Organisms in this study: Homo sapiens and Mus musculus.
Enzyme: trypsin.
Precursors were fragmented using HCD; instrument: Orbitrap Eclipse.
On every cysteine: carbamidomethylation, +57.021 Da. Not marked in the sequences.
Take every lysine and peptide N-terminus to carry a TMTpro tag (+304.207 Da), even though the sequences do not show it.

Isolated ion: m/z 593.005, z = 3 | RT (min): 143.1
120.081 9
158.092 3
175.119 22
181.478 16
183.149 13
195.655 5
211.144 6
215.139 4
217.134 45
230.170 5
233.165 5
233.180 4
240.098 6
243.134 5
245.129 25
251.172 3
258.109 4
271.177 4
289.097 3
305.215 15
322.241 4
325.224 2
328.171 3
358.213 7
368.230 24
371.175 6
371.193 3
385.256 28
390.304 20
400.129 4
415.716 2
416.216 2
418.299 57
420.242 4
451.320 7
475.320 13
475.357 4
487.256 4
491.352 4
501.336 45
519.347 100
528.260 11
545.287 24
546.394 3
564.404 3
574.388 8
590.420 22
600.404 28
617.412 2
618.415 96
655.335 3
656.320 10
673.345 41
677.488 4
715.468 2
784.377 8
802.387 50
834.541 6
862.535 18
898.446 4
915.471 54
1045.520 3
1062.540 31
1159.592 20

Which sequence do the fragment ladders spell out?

From precursor m/z 593.005 and charge 3+, the neutral mass comes to 1775.993 Da.

From the C-terminus, the y series, with water plus one proton (19.018) as its origin:
y1 175.119: +156.101 = R
y3 385.256: +210.137 = tentatively L/I + P, order unknown
y4 545.287: +160.031 = C(+57.02)
y5 673.345: +128.058 = Q
y6 802.387: +129.042 = E
y7 915.471: +113.084 = L/I
y8 1062.540: +147.069 = F
y9 1159.592: +97.052 = P
Gap from the last y ion to MH+: 617.41 = an unassigned stretch

b ladder from the N-terminus, baseline proton = 1.007:
b1 418.299: +417.292 = L/I with the terminal +304.21
b2 519.347: +101.048 = T
b3 618.415: +99.068 = V
b4 715.468: +97.053 = P
b5 862.535: +147.067 = F

Combined: LTVPFLEQC<210.137>R. These steps give only the mass of each gap. L is written for L/I.

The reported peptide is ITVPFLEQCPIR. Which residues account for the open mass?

PI weighs 210.137, for the gap of 210.137.
Peptide mass: 1775.993 Da (calculated).

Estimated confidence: almost certain, 99%
Peak assignments:
  519.347 b2
  618.415 b3
  418.299 b1
  915.471 y7
  802.387 y6
  501.336 b2-H2O
  217.134 internal-PF-CO
  673.345 y5
  1062.540 y8
  600.404 b3-H2O
  385.256 y3
  245.129 internal-PF
  368.230 y3-NH3
  545.287 y4
  175.119 y1
  590.420 a3
  390.304 a1
  1159.592 y9
  862.535 b5
  305.215 cleaved tag
  183.149 internal-PI-CO
  528.260 y4-NH3
  656.320 y5-NH3
  120.081 imm(F)
  784.377 y6-H2O
  358.213 internal-PFL
  371.175 internal-CPI
  240.098 internal-EQ-H2O
  211.144 internal-PI
  834.541 a5
  243.134 internal-LE
  215.139 internal-LE-CO
  491.352 a2
  898.446 y7-NH3
  487.256 internal-PFLE
  258.109 internal-EQ
  271.177 y2-NH3
  289.097 internal-QC
  158.092 y1-NH3
  1045.520 y8-NH3
  371.193 internal-LEQ
  715.468 b4